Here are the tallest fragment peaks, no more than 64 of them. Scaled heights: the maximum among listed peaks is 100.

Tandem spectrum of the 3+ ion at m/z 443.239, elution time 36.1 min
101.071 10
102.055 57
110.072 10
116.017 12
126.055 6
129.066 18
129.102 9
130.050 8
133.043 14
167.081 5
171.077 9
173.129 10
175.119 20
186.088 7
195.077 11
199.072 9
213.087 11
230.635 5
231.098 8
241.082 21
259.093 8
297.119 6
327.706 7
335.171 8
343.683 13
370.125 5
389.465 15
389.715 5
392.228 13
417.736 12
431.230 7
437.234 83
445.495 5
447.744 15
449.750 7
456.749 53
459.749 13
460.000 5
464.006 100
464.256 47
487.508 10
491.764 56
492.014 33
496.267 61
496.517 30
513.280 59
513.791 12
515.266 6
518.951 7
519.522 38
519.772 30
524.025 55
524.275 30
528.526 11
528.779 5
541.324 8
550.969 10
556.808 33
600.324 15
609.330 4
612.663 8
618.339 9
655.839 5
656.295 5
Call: QSSLEEISK(+14.02)HR - 85%
PTMs: methylation on K9; Formula: C55H94N18O20; Calculated mass: 1326.6892 Da; Intensity explained: 28%; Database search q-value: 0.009; Neutral mass: 1326.695 Da; Order not fixed by the main ion series: S3-L4, S8-H10
Assignments: precursor-H2O³⁺ at 437.234 | Imm-E at 102.055 | y7²⁺ at 456.749 | y9²⁺ at 556.808 | y1 at 175.119 | y7-H2O²⁺ at 447.744 | y10²⁺ at 600.324 | y6²⁺ at 392.228 | Imm-H at 110.072 | a1 at 101.071 | b2-NH3 at 199.072 | y4 at 541.324 | y5²⁺ at 327.706 | b6-H2O at 656.295

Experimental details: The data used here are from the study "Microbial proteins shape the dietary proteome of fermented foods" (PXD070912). The sample: material: tempeh; extract: SDS lysate, S-Trap tryptic peptides. Protease: trypsin. The instrument was Orbitrap Exploris 480, and the fragmentation method was HCD.